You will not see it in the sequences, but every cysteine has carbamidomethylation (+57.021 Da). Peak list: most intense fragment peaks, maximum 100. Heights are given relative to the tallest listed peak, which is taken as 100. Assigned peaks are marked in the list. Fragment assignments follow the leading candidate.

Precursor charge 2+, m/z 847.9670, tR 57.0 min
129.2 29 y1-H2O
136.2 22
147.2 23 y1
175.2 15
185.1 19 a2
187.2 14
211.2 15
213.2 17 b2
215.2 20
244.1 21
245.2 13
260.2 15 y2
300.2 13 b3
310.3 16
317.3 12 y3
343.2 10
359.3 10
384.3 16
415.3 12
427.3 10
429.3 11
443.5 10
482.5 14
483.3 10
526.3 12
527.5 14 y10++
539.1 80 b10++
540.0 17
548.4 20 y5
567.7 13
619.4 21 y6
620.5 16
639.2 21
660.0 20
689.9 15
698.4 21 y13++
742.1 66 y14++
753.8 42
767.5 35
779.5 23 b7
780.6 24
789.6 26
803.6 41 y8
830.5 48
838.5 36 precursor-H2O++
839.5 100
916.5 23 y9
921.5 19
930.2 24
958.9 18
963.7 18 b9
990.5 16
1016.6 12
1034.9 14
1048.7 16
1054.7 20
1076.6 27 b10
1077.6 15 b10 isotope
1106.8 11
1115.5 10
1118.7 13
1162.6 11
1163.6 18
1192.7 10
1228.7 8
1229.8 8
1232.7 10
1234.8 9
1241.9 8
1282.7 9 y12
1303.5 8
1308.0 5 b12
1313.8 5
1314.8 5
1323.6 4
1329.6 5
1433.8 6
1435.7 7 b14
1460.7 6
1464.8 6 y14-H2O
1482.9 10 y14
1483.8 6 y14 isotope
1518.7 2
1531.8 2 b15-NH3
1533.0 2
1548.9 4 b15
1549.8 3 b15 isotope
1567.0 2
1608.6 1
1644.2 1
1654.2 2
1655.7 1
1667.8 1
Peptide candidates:
1. IVSLDNHIALACAGLK 99%
PTMs: only the fixed ones
Theoretical neutral mass: 1693.9185 Da
Share of listed intensity explained: 38%
Bond coverage: 13 of 15
Measured neutral mass: 1693.919 Da
Order taken from the database: I1-V2, D5-N6

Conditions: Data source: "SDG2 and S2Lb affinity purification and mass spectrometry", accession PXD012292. The specimen is from Arabidopsis thaliana. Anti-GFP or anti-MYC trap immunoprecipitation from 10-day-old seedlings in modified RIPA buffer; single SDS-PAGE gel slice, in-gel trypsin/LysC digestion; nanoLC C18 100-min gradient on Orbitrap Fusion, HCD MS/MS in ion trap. Sample conditions: material: seedlings; time: 10 days old. Cleaved with trypsin. Mass spectrometer: Orbitrap Fusion. MS2 resolution: low (0.5 m/z tolerance).